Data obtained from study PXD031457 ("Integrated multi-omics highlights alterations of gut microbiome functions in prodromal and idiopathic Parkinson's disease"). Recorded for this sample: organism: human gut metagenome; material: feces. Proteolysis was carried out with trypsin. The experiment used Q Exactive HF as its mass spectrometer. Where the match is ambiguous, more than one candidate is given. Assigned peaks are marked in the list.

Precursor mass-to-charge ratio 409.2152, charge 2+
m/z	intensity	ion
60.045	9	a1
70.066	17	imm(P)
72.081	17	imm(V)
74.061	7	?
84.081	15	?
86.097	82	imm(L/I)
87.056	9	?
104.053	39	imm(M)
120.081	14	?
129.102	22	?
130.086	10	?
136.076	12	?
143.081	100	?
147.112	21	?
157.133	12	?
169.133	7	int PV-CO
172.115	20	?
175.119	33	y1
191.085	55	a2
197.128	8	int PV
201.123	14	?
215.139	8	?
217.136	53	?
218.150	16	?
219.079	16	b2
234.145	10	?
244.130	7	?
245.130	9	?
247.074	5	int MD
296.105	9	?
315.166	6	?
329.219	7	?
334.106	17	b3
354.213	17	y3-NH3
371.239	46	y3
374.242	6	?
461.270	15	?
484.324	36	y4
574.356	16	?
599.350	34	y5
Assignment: SMDIPVR
P(correct): 0.95
PTMs: none
Precursor error: -0.6 ppm
Bonds covered: 4 of 6
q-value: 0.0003